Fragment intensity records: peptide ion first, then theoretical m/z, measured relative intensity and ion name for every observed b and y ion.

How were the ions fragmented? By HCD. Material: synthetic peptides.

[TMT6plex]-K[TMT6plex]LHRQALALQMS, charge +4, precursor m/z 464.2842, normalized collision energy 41
106.05	32	y1
237.09	11	y2
294.22	14	b1 2+
331.90	7	b4 3+
350.76	10	b2 2+
374.58	9	b5 3+
398.26	38	b6 3+
419.29	8	b3 2+
435.96	73	b7 3+
459.63	66	b8 3+
497.34	23	b4 2+
540.02	5	b10 3+
561.37	15	b5 2+
596.89	63	b6 2+
653.43	100	b7 2+
688.95	82	b8 2+
745.49	7	b9 2+
837.57	3	b3
1121.73	1	b5
1192.77	3	b6
1305.85	3	b7

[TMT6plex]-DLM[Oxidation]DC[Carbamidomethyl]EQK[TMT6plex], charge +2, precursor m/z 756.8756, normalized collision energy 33
345.20	81	b1
376.28	48	y1
458.28	35	b2
504.33	50	y2
584.78	2	y7 2+
605.32	11	b3
633.38	13	y3
720.34	51	b4
793.41	100	y4
880.37	4	b5
908.43	23	y5
1009.42	9	b6
1055.47	7	y6
1137.48	6	b7
1168.55	9	y7

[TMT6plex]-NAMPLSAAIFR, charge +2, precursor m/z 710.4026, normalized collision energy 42
175.12	67	y1
344.21	72	b1
415.25	96	b2
435.27	4	y3
506.31	7	y4
546.29	100	b3
577.35	7	y5
643.34	3	b4
664.38	7	y6
756.43	12	b5
777.46	3	y7
843.46	12	b6
874.51	44	y8
914.50	13	b7
985.53	15	b8
1005.55	11	y9
1076.59	11	y10
1098.62	2	b9

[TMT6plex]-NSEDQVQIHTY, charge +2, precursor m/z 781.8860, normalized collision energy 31
182.08	1	y1
283.13	6	y2
344.21	6	b1
420.19	38	y3
431.25	3	b2
533.27	5	y4
560.29	10	b3
640.83	38	b9 2+
661.33	3	y5
675.31	39	b4
691.35	33	b10 2+
760.40	2	y6
803.37	63	b5
888.46	2	y7
902.44	51	b6
1030.50	100	b7
1143.58	61	b8

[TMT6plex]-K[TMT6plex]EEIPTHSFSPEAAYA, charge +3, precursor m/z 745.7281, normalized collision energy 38
253.12	61	y2
294.22	4	b1 2+
324.16	3	y3
358.74	9	b2 2+
423.26	49	b3 2+
479.80	57	b4 2+
528.33	20	b5 2+
578.85	100	b6 2+
587.43	7	b1
621.29	5	y6
647.38	68	b7 2+
690.90	58	b8 2+
716.47	5	b2
764.43	19	b9 2+
807.95	34	b10 2+
845.51	26	b3
856.47	3	b11 2+
921.00	14	b12 2+
956.51	5	b13 2+
958.60	36	b4
992.03	1	b14 2+
1055.65	1	b5
1156.70	15	b6
1293.76	1	b7

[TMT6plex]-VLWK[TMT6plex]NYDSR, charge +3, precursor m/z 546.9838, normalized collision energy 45
175.12	23	y1
262.15	100	y2
329.24	27	b1
377.18	2	y3
442.32	22	b2
493.33	7	b4 2+
540.24	2	y4
550.36	5	b5 2+
599.31	1	y7 2+
628.40	7	b3
654.28	4	y5
655.86	2	y8 2+
689.40	3	b7 2+
1310.71	2	y8

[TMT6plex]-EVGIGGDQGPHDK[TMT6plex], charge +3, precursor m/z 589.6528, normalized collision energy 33
314.68	32	y3 2+
359.21	21	b1
363.21	36	y4 2+
376.28	36	y1
391.72	28	y5 2+
455.75	24	y6 2+
458.28	12	b2
491.30	60	y2
513.26	3	y7 2+
515.30	21	b3
541.78	4	y8 2+
570.29	14	y9 2+
628.36	43	y3
655.34	14	y11 2+
685.41	10	b5
696.34	15	b12 2+
704.87	10	y12 2+
725.41	21	y4
742.43	9	b6
782.44	17	y5
857.46	100	b7
985.52	14	b8
1025.52	3	y7
1042.54	28	b9
1139.59	4	b10

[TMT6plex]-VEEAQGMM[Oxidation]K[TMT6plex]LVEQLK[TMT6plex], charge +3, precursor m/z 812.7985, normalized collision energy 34
329.24	50	b1
376.28	100	y1
458.28	33	b2
489.36	33	y2
587.32	33	b3
617.42	50	y3
658.36	17	b4
739.89	17	b9 2+
746.46	67	y4
796.43	33	b10 2+
845.53	33	y5
845.97	17	b11 2+

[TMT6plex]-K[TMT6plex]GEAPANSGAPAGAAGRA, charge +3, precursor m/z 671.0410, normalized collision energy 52
246.16	4	y2
287.16	1	y7 2+
294.22	6	b1 2+
303.18	10	y3
322.73	13	b2 2+
335.69	1	y8 2+
374.21	10	y4
387.25	100	b3 2+
422.77	37	b4 2+
443.23	2	y11 2+
445.25	5	y5
471.29	19	b5 2+
502.27	31	y6
506.81	14	b6 2+
563.83	14	b7 2+
573.31	19	y7
607.35	3	b8 2+
635.86	4	b9 2+
644.45	8	b2
670.36	26	y8
671.38	9	b10 2+
741.40	3	y9
773.49	22	b3
798.42	4	y10
844.53	8	b4
885.45	4	y11
999.50	3	y12
1070.53	2	y13
1167.59	3	y14

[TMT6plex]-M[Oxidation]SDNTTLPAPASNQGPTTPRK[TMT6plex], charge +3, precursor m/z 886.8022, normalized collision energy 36
315.22	2	y3 2+
376.28	8	y1
377.21	8	b1
464.24	2	b2
464.79	8	y6 2+
493.30	12	y7 2+
557.33	5	y8 2+
579.26	10	b3
614.35	5	y9 2+
629.43	15	y3
657.87	10	y10 2+
693.31	5	b4
730.48	2	y4
741.91	100	y12 2+
777.43	10	y13 2+
794.36	10	b5
825.96	98	y14 2+
882.50	20	y15 2+
895.40	25	b6
928.58	18	y6
933.03	10	y16 2+
985.60	30	y7
1008.49	27	b7
1040.57	10	y18 2+
1098.08	5	y19 2+
1141.60	5	y20 2+
1142.07	5	b20 2+
1176.58	10	b9
1227.70	10	y9
1314.73	15	y10
1385.77	8	y11
1482.82	40	y12
1553.86	8	y13
1650.91	45	y14